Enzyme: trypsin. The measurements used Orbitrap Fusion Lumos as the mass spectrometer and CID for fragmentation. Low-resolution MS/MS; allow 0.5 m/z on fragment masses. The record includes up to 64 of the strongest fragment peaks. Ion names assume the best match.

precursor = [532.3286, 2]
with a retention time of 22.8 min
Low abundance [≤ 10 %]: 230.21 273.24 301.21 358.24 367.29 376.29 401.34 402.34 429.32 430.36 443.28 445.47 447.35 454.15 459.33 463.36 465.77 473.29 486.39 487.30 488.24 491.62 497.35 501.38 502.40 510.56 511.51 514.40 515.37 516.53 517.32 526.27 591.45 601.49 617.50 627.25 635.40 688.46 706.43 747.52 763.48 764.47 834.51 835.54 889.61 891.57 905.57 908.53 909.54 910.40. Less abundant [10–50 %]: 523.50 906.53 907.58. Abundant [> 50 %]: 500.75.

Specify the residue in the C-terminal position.
That is lysine (K).

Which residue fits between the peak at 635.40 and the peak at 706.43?
Spacing 71.03 -> alanine (A), residue mass 71.04.

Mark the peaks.
mz,ion
376.29,y1 +K[TMT6plex]
463.36,y2 +S
635.40,y4 +TA
706.43,y5 +A
763.48,y6 +G
301.21,b1 +[TMT6plex]-A
429.32,b3 +GA
601.49,b5 +TA
273.24,a1
523.50,precursor-H2O²⁺
430.36,b3 M+1
764.47,y6 M+1

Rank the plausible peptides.
  [TMT6plex]-AGATASK[TMT6plex] (high)

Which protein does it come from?
Ankyrin repeat and LEM domain-containing protein 2 (ANKLE2, Q86XL3), residues 188 to 194.

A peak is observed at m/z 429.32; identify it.
The peak at m/z 429.32 belongs to b3, i.e. the first 3 residues (AGA), charge 1+.